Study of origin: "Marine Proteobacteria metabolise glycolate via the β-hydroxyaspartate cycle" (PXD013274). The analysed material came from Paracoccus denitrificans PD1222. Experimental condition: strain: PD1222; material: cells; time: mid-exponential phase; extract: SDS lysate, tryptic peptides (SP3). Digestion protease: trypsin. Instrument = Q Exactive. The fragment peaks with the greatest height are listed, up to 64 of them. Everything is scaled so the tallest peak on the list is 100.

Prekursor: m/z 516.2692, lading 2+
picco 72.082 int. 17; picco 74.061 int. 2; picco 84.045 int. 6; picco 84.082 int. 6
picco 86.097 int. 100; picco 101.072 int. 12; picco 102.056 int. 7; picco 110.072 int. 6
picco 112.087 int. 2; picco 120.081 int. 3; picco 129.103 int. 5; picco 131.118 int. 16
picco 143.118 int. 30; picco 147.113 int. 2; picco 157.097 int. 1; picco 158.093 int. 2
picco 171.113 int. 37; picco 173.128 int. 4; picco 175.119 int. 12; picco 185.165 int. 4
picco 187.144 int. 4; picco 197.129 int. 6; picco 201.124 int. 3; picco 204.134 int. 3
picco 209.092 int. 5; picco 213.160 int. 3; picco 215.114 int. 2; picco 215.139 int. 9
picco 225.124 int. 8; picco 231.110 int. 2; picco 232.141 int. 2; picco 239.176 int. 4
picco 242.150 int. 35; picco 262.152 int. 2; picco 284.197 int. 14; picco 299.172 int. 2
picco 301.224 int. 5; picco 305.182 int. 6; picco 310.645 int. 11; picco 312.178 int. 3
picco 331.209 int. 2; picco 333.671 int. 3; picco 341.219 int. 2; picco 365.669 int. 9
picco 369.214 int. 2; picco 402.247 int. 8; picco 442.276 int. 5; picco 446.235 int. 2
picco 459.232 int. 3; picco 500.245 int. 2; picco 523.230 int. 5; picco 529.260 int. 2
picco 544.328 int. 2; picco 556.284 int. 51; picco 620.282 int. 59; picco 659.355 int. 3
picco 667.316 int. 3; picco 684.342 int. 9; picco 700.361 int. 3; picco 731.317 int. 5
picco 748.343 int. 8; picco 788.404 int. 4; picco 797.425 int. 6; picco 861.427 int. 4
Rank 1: AVIQPGGSM(+15.99)R - 0.99
Modified residues: oxidation on M9
Elemental formula: C42H74N14O14S
Calculated monoisotopic mass: 1030.5230 Da
Backbone bonds with an ion: 5 of 9
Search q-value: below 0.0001
From protein: Bifunctional purine biosynthesis protein PurH (purH, A1B5K8)
Residues the ladder does not order: A1-V2, G6-M9
Ions assigned:
72.082	Imm-V
84.045	Imm-Q-NH3
86.097	Imm-L/I
101.072	Imm-Q
112.087	Imm-R-NH3
143.118	a(2)
158.093	y(1)-NH3
171.113	b(2)
175.119	y(1)
185.165	internal VI-CO
213.160	internal VI
242.150	internal IQ
284.197	b(3)
310.645	y(6)^2+
341.219	internal VIQ
365.669	y(7)-H2O^2+
459.232	y(5)-CH4SO
523.230	y(5)
556.284	y(6)-CH4SO
620.282	y(6)
684.342	y(7)-CH4SO
731.317	y(7)-NH3
748.343	y(7)
797.425	y(8)-CH4SO
861.427	y(8)